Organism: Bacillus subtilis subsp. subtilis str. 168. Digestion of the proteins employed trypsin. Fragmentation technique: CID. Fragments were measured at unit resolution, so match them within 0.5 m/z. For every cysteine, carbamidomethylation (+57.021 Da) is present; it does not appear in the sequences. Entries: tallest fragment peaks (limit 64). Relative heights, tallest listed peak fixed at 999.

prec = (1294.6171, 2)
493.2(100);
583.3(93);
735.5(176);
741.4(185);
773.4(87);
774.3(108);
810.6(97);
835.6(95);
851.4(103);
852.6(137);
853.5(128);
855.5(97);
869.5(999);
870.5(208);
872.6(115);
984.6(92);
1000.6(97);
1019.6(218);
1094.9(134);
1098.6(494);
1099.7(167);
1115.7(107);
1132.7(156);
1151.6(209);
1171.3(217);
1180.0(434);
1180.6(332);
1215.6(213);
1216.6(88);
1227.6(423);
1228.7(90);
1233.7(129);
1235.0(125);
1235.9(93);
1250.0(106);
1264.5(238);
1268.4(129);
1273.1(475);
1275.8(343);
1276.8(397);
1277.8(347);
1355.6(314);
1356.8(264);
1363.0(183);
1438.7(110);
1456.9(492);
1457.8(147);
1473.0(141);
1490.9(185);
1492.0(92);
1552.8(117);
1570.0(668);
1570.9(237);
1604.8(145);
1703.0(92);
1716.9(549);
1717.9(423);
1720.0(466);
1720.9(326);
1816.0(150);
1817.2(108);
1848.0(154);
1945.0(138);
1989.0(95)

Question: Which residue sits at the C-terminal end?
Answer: R, arginine.

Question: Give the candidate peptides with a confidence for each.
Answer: TKGNENEVFLTKENDQSASYSAR
ID confidence: confident, 99%
Other contenders: none

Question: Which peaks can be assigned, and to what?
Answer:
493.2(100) [n/a];
583.3(93) [y5+];
735.5(176) [n/a];
741.4(185) [y7+];
773.4(87) [b7+];
774.3(108) [n/a];
810.6(97) [n/a];
835.6(95) [n/a];
851.4(103) [n/a];
852.6(137) [y8-NH3+];
853.5(128) [n/a];
855.5(97) [b8-NH3+];
869.5(999) [y8+];
870.5(208) [y8+ isotope];
872.6(115) [b8+];
984.6(92) [y9+];
1000.6(97) [n/a];
1019.6(218) [b9+];
1094.9(134) [y19++];
1098.6(494) [y10+];
1099.7(167) [y10+ isotope];
1115.7(107) [b10-NH3+];
1132.7(156) [b10+];
1151.6(209) [y20++];
1171.3(217) [y21-H2O++];
1180.0(434) [y21++];
1180.6(332) [n/a];
1215.6(213) [n/a];
1216.6(88) [n/a];
1227.6(423) [y11+];
1228.7(90) [y11+ isotope];
1233.7(129) [b11+];
1235.0(125) [n/a];
1235.9(93) [n/a];
1250.0(106) [n/a];
1264.5(238) [n/a];
1268.4(129) [n/a];
1273.1(475) [n/a];
1275.8(343) [n/a];
1276.8(397) [n/a];
1277.8(347) [n/a];
1355.6(314) [y12+];
1356.8(264) [y12+ isotope];
1363.0(183) [n/a];
1438.7(110) [y13-H2O+];
1456.9(492) [y13+];
1457.8(147) [y13+ isotope];
1473.0(141) [n/a];
1490.9(185) [b13+];
1492.0(92) [b13+ isotope];
1552.8(117) [y14-NH3+];
1570.0(668) [y14+];
1570.9(237) [y14+ isotope];
1604.8(145) [b14+];
1703.0(92) [n/a];
1716.9(549) [y15+];
1717.9(423) [y15+ isotope];
1720.0(466) [b15+];
1720.9(326) [b15+ isotope];
1816.0(150) [y16+];
1817.2(108) [y16+ isotope];
1848.0(154) [b16+];
1945.0(138) [y17+];
1989.0(95) [b18-NH3+]

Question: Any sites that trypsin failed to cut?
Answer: 2 found, after K2 and K12.

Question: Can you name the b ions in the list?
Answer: b7, b8, b9, b10, b11, b13, b14, b15 and b16.